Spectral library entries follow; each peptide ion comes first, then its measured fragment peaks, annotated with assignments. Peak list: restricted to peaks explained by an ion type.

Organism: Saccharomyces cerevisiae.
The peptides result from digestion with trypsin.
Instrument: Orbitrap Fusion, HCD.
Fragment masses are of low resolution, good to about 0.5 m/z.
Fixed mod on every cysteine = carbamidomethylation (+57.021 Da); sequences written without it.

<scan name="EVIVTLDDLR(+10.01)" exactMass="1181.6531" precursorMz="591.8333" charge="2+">
<masses>955.5 954.5 842.4 841.4 743.4 742.3 642.4 641.3 529.3 528.2 524.2 413.2 395.2 342.1 324.1 314.1 298.2 229.1 211.1 201.1 185.1</masses>
<heights>226 456 290 637 346 1000 100 355 57 172 56 131 59 204 193 68 447 555 190 675 315</heights>
<label>"y8+i" "y8" "y7+i" "y7" "y6+i" "y6" "y5+i" "y5" "y4+i" "y4" "b5-18" "y3" "y3-18" "b3" "b3-18" "a3" "y2" "b2" "b2-18" "a2" "y1"</label>
</scan>
How sure: almost certain

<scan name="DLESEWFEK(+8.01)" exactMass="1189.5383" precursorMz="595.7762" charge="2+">
<masses>963.4 962.4 944.4 834.3 833.4 618.2 617.3 431.2 284.1 266.2 229.1 211.1 201.1 159.0 155.1 120.1</masses>
<heights>178 283 117 104 236 43 123 126 93 44 312 45 1000 127 79 117</heights>
<label>"y7+i" "y7" "y7-18" "y6+i" "y6" "y4+i" "y4" "y3" "y2" "y2-18" "b2" "b2-18" "a2" "Imm-W" "y1" "Imm-F"</label>
</scan>
How sure: almost certain

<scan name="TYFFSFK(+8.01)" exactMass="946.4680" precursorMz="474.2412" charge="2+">
<masses>846.4 684.3 683.3 537.2 536.2 390.2 389.1 302.1 265.1 237.1 155.1 136.1 120.0</masses>
<heights>47 184 435 36 139 32 151 115 94 1000 75 144 122</heights>
<label>"y6" "y5+i" "y5" "y4+i" "y4" "y3+i" "y3" "y2" "b2" "a2" "y1" "Imm-Y" "Imm-F"</label>
</scan>
How sure: almost certain